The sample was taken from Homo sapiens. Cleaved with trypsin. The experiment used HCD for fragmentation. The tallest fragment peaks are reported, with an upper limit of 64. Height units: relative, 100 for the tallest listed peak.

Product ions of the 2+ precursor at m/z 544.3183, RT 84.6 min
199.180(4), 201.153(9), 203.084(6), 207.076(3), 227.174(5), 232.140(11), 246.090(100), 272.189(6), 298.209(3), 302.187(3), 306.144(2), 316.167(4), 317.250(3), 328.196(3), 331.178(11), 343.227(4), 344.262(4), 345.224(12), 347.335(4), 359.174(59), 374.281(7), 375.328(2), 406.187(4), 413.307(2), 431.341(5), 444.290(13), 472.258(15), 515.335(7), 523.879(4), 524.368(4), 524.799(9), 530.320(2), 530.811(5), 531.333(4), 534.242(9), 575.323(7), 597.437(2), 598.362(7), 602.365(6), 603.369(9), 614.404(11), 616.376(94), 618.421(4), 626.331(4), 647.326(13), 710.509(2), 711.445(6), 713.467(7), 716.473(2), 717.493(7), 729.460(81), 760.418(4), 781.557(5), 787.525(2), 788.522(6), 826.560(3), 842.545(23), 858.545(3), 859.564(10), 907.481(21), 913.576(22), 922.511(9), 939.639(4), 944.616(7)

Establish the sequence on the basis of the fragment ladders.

A precursor at m/z 544.3183 with charge 2+ means a neutral mass of 1086.622 Da.

y ladder from the C-terminus, baseline water + proton = 19.018:
y2 232.140: +213.122 = a gap that could be G + R, or N + V
y3 345.224: +113.084 = L/I
y4 444.290: +99.066 = V
y6 616.376: +172.086 = a gap that could be A + T
y7 729.460: +113.084 = L/I
y8 842.545: +113.085 = L/I
y9 913.576: +71.031 = A
The gap from the last y ion to the whole peptide (MH+) is 174.05, which corresponds to tentatively S + S

b ladder as read from the N-terminus, with a proton (1.007) as the base:
b2 246.090: +245.083 = a gap that could be M + N
b3 359.174: +113.084 = L/I
b4 472.258: +113.084 = L/I

That gives (174.05 Da)ALL(172.086 Da)VL(213.122 Da); these steps do not settle the rest. Each L may be isoleucine.

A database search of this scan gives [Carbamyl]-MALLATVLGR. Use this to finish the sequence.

174.05 = [Carbamyl]-M (calculated 174.046)
172.086 = AT (calculated 172.085)
213.122 = GR (calculated 213.123)
Peptide mass: 1086.622 Da (calculated).

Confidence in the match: 99%
Assignments:
int LL-CO 199.180
int LL 227.174
y2 232.140
b2 246.090
int ALL 298.209
y3-NH3 328.196
a3 331.178
y3 345.224
b3 359.174
y4 444.290
b4 472.258
y6-H2O 598.362
y6 616.376
b6-H2O 626.331
y7-H2O 711.445
y7 729.460
y8 842.545
y9 913.576